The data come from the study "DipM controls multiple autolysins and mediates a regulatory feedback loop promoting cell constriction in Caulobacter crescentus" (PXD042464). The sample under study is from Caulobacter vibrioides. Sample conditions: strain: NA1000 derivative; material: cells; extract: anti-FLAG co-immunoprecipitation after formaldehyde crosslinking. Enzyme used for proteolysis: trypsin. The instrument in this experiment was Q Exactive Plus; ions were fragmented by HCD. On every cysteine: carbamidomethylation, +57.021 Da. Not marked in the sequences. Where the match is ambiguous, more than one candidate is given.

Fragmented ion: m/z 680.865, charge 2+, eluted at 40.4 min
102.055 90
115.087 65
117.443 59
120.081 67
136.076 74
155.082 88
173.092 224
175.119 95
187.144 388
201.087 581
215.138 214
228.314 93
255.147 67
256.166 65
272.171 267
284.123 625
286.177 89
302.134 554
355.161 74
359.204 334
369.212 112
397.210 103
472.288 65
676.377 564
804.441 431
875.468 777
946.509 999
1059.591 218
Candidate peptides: {"AETIAAQGFLSPR": "near certain, 99%"}
Monoisotopic mass: 1359.7147 Da | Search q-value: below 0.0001 | Residues whose order the peaks leave open: A1-E2, G8-F9
Peaks accounted for:
102.055 90 E immonium
115.087 65 ?
117.443 59 ?
120.081 67 F immonium
136.076 74 ?
155.082 88 ?
173.092 224 a2
175.119 95 y1
187.144 388 internal TI-CO
201.087 581 b2
215.138 214 internal TI
228.314 93 ?
255.147 67 y2-NH3
256.166 65 internal IAA
272.171 267 y2
284.123 625 b3-H2O
286.177 89 internal TIA
302.134 554 b3
355.161 74 ?
359.204 334 y3
369.212 112 ?
397.210 103 b4-H2O
472.288 65 y4
676.377 564 y6
804.441 431 y7
875.468 777 y8
946.509 999 y9
1059.591 218 y10